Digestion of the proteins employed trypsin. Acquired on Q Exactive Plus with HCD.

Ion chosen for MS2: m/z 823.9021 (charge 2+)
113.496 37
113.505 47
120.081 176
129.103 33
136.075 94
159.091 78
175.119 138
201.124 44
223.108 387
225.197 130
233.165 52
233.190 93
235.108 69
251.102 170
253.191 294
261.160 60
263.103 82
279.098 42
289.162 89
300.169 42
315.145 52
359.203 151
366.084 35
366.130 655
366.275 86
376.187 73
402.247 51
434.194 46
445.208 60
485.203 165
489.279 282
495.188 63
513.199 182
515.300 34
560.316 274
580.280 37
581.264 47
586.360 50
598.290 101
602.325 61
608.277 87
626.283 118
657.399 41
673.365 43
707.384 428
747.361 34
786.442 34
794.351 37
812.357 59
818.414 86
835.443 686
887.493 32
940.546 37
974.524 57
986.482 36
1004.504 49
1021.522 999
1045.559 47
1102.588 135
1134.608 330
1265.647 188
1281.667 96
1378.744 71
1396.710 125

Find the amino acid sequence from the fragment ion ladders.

Precursor m/z 823.9021, charge 2+, neutral mass 1645.790 Da.

Take water plus a proton (19.018) as the start and read the y series from the C-terminus:
y1 175.119: +156.101 = R
y2 289.162: +114.043 = N
y3 402.247: +113.085 = L/I
y4 489.279: +87.032 = S
y5 560.316: +71.037 = A
y6 707.384: +147.068 = F
y7 835.443: +128.059 = Q
y8 1021.522: +186.079 = W
y9 1134.608: +113.086 = L/I
y10 1281.667: +147.059 = F
y11 1396.710: +115.043 = D
From the last y ion to the whole peptide (MH+): 250.09 = possibly S + Y (order not shown)

Here is the b series, read from the N-terminus and starting from a proton (1.007):
b2 251.102: +250.095 = possibly S + Y (order not shown)
b3 366.130: +115.028 = D
b4 513.199: +147.069 = F
b5 626.283: +113.084 = L/I
b6 812.357: +186.074 = W

Reading, N- to C-terminus: [250.095 Da]DFLWQFASLNR (unresolved stretches are given as masses). L stands for leucine or isoleucine, which have the same mass.

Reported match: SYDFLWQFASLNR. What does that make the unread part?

The gap of 250.095 is SY, calculated 250.095.
Calculated mass 1645.789 Da; observed 1645.790 Da.

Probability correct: 99%
Identified fragments: F immonium at 120.081 | Y immonium at 136.075 | W immonium at 159.091 | y1 at 175.119 | int(SL) at 201.124 | a2 at 223.108 | int(FL-CO) at 233.165 | int(DF-CO) at 235.108 | b2 at 251.102 | int(FL) at 261.160 | int(DF) at 263.103 | int(YD) at 279.098 | y2 at 289.162 | int(LW) at 300.169 | int(WQ) at 315.145 | b3 at 366.130 | int(DFL) at 376.187 | y3 at 402.247 | a4 at 485.203 | y4 at 489.279 | b4-H2O at 495.188 | b4 at 513.199 | y5 at 560.316 | a5 at 598.290 | b5-H2O at 608.277 | b5 at 626.283 | y6 at 707.384 | b6-H2O at 794.351 | b6 at 812.357 | y7-NH3 at 818.414 | y7 at 835.443 | y8-NH3 at 1004.504 | y8 at 1021.522 | y9 at 1134.608 | y10 at 1281.667 | y11 at 1396.710